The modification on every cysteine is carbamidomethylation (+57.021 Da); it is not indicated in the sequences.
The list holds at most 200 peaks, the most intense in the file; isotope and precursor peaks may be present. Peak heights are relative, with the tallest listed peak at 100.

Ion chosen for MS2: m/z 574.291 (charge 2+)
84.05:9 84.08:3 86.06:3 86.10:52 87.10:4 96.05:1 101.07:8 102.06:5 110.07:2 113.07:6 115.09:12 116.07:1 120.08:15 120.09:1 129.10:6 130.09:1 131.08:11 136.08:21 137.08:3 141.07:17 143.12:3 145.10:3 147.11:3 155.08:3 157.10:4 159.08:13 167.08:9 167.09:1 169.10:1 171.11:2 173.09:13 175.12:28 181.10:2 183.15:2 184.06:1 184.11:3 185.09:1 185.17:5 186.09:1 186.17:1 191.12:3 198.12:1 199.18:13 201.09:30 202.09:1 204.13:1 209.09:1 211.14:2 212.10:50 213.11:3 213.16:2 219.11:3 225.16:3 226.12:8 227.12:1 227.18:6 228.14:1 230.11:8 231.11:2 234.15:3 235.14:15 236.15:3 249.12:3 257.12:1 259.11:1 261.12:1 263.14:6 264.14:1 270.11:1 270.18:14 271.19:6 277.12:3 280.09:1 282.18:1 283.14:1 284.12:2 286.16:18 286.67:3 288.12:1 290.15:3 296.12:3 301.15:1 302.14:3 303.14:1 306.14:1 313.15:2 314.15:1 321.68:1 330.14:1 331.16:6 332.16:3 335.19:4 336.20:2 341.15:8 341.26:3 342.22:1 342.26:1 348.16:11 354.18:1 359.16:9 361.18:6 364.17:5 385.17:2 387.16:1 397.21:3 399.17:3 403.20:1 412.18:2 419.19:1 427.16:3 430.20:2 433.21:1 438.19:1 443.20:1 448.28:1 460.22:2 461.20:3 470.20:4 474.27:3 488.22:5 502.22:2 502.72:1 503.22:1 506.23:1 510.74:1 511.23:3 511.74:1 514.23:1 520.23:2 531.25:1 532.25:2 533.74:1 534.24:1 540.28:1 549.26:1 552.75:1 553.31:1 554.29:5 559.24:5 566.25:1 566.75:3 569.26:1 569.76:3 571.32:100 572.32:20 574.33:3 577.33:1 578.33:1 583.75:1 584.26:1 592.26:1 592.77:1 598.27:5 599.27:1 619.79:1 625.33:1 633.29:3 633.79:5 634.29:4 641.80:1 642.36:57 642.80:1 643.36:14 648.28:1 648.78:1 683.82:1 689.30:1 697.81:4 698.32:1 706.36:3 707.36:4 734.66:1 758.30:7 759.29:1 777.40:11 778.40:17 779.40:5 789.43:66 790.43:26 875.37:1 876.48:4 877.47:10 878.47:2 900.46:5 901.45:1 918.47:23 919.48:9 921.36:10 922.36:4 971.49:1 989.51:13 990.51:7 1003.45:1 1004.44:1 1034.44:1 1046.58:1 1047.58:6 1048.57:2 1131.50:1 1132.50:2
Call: GTAEFAPLADR [firm]
Mods: none | Elemental formula: C50H78N14O17 | Explained intensity: 64% | Cleavages seen: 9 of 10 | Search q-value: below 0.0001 | Stretches of unproven order: G1-T2
Annotated peaks: [(175.12, "y1"), (290.15, "y2"), (361.18, "y3"), (474.27, "y4"), (571.32, "y5"), (286.16, "y5++"), (642.36, "y6"), (321.68, "y6++"), (789.43, "y7"), (918.47, "y8"), (989.51, "y9"), (159.08, "b2"), (230.11, "b3"), (359.16, "b4"), (506.23, "b5"), (553.31, "y5-H2O"), (554.29, "y5-NH3"), (625.33, "y6-NH3"), (900.46, "y8-H2O"), (901.45, "y8-NH3"), (141.07, "b2-H2O"), (212.10, "b3-H2O"), (341.15, "b4-H2O"), (488.22, "b5-H2O"), (131.08, "a2"), (331.16, "a4"), (145.10, "internal TA-CO"), (155.08, "internal TA-H2O"), (169.10, "internal AP"), (173.09, "internal TA"), (183.15, "internal PL-CO"), (191.12, "internal FA-CO"), (201.09, "internal AE"), (211.14, "internal PL"), (219.11, "internal FA"), (249.12, "internal EF-CO"), (259.11, "internal EF-H2O"), (277.12, "internal EF"), (282.18, "internal APL"), (284.12, "internal TAE-H2O"), (302.14, "internal TAE"), (330.14, "internal AEF-H2O"), (348.16, "internal AEF"), (397.21, "internal PLAD"), (419.19, "internal AEFA"), (84.05, "imm E-H2O"), (86.10, "imm L/I"), (102.06, "imm E"), (120.08, "imm F"), (87.10, "imm L/I iso1"), (202.09, "internal AE iso1"), (213.11, "b3-H2O iso1"), (231.11, "b3 iso1"), (286.67, "y5++ iso1"), (303.14, "internal TAE iso1"), (332.16, "a4 iso1"), (572.32, "y5 iso1"), (643.36, "y6 iso1"), (790.43, "y7 iso1"), (919.48, "y8 iso1"), (990.51, "y9 iso1")]
Probable second peptide in the scan: VGLVAEEITSK, 2+, precursor 573.33. Ions: y1 147.11, b2 157.10, y2 234.15, b3 270.18, y3 335.19, y4 448.28, y5 577.33, y6 706.36, y7 777.40, y10 1046.58

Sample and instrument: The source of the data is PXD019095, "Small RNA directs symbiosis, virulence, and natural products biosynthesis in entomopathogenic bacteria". Sample origin: Photorhabdus laumondii. For digestion, trypsin was used. Data were collected on Q Exactive.